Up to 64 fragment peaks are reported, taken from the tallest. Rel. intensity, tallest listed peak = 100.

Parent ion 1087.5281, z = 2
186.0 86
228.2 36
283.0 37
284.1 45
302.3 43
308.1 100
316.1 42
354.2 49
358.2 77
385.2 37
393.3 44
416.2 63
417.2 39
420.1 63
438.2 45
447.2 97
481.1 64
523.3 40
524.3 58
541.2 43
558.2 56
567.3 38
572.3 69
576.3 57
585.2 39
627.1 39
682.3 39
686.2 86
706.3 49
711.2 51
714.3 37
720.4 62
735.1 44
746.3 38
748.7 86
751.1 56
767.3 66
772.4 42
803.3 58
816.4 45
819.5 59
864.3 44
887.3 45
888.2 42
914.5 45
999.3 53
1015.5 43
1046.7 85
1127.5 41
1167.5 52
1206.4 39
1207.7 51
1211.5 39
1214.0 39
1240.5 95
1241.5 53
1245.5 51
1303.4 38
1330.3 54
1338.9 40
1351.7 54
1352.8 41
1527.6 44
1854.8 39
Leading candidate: LHGILNGIDMNFYNPANDR (90%)
Formula: C95H144N28O29S | Monoisotopic mass: 2173.0375 Da | Mass error: +1.9 ppm | Share of listed intensity explained: 9% | Bond coverage: 4 of 18 | Source protein: Glycogen synthase (glgA, Q113E3) | Location: 221-239
Assigned peaks: 308.1 is b3+ | 686.2 is y6+ | 572.3 is y5+ | 1241.5 is y10+

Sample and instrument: Sample species: Trichodesmium erythraeum IMS101. Conditions of this sample: strain: IMS101. Digestion of the proteins employed trypsin. Acquired on Orbitrap Fusion. The fragment scans are low resolution (about ±0.5 m/z).